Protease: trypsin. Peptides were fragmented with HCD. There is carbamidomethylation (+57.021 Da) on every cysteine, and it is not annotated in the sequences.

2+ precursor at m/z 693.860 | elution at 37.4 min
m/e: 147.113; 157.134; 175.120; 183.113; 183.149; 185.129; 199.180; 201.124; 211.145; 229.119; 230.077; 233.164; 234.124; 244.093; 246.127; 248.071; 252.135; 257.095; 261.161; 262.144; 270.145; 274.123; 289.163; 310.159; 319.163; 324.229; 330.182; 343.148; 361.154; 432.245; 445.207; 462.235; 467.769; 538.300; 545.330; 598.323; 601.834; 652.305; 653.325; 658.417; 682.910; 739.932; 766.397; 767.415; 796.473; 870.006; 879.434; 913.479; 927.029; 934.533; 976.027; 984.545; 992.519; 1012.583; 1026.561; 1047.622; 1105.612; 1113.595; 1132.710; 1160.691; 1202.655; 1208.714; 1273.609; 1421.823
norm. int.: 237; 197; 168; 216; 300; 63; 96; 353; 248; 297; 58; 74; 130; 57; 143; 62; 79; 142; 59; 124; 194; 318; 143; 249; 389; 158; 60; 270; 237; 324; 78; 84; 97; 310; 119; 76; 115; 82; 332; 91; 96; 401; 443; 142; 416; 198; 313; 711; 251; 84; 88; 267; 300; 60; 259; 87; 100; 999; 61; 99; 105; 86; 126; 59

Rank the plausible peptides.
LCSLFIDSLYR
Est. probability: 99%
Runners-up: none in contention

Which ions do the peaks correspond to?
175.12 -> y1 | 246.13 -> a2 | 274.12 -> b2 | 361.15 -> b3 | 538.30 -> y4 | 653.33 -> y5 | 913.48 -> y7 | 1026.56 -> y8 | 1113.60 -> y9

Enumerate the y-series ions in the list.
y1, y4, y5, y7, y8 and y9.

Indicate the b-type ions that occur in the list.
b2 and b3.

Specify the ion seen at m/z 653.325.
m/z 653.325 is labelled y5, which refers to the last 5 residues (DSLYR), charge 1+.

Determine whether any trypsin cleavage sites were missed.
There are none.